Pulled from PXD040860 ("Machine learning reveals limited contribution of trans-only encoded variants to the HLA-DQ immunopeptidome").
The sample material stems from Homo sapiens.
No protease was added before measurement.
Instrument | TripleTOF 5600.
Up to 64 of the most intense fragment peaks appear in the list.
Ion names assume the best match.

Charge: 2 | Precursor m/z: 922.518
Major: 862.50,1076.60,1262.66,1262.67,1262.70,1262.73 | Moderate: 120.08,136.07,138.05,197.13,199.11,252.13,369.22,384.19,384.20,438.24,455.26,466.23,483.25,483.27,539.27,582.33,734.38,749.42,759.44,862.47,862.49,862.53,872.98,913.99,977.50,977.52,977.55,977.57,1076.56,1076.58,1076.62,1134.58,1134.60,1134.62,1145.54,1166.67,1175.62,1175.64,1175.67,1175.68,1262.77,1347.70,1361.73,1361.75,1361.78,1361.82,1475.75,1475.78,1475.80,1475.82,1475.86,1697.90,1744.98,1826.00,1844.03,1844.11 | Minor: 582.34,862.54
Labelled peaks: b2 at 197.13; b4 at 369.22; PTAN internal at 384.19; a5 at 455.26; b5-NH3 at 466.23; b5 at 483.25; b6 at 582.33; y6 at 749.42; y7 at 862.49; y16 2+ at 872.98; precursor-NH3 2+ at 913.99; y8 at 977.50; y9 at 1076.58; y10 at 1175.64; y11 at 1262.67; y12 at 1361.75; y13 at 1475.78; b16 at 1697.90; y16 at 1744.98; precursor at 1844.03
Rank 1: VPTANVSVVDLTCRLEK, near certain, 99%
Mods: none; Theoretical neutral mass: 1842.9873 Da; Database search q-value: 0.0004; Protein match: Glyceraldehyde-3-phosphate dehydrogenase (GAPDH, P04406)